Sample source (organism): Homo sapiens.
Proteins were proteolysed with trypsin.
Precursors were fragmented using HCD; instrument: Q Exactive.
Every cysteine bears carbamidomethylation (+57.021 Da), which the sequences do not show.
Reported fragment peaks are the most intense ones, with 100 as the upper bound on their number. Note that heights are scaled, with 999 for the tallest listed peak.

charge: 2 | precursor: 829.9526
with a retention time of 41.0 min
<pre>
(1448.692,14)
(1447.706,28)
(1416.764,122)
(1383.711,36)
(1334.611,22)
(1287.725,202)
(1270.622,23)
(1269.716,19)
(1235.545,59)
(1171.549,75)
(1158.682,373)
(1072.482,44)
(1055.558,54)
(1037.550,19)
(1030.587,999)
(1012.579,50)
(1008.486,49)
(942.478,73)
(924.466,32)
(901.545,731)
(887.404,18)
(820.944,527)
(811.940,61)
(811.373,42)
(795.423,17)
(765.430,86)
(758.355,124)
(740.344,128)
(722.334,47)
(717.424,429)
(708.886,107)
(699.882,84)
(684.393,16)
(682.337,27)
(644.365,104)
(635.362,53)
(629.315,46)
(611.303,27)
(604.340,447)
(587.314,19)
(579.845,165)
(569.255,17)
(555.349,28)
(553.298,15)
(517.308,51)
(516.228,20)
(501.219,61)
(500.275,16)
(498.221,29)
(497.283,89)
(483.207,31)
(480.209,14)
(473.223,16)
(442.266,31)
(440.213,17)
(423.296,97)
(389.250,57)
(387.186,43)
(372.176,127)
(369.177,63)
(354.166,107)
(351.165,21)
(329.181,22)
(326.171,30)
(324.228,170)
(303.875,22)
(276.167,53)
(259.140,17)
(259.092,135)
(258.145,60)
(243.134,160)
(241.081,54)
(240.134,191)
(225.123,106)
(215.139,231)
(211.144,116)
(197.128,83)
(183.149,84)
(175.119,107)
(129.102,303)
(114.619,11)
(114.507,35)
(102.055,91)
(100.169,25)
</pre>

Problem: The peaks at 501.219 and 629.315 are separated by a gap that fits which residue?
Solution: A difference of 128.096 is observed; it matches lysine (K), residue mass 128.095.

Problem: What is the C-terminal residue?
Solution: Residue: arginine (R).

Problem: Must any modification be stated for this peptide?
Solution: Yep: deamidation on Q1.

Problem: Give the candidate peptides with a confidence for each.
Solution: Q[Deamidated]LEEKEALISQLTR
Confidence in the match: very high

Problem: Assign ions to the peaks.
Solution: a1 = 102.06; y1 = 175.12; a2 = 215.14; b2-H2O = 225.12; internal EK-H2O = 240.13; internal EE-H2O = 241.08; b2 = 243.13; internal EK = 258.15; internal EE = 259.09; y2-NH3 = 259.14; y2 = 276.17; internal KEA = 329.18; b3-H2O = 354.17; internal EEK-H2O = 369.18; b3 = 372.18; internal EEK = 387.19; y3 = 389.25; y8-H2O++ = 442.27; a4 = 473.22; b4-H2O = 483.21; internal LEEK = 500.28; b4 = 501.22; internal EEKE = 516.23; y4 = 517.31; y10++ = 579.85; y5-NH3 = 587.31; y5 = 604.34; b5-H2O = 611.30; b5 = 629.32; y11-H2O++ = 635.36; y11++ = 644.37; y12-H2O++ = 699.88; y12++ = 708.89; y6 = 717.42; b6-H2O = 740.34; b6 = 758.36; y13++ = 765.43; precursor-H2O++ = 820.94; y8 = 901.55; b8-H2O = 924.47; b8 = 942.48; y9-H2O = 1012.58; y9 = 1030.59; b9-H2O = 1037.55; b9 = 1055.56; y10 = 1158.68; y11-H2O = 1269.72; y11 = 1287.73; y12 = 1416.76

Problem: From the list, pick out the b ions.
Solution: b2, b3, b4, b5, b6, b8 and b9.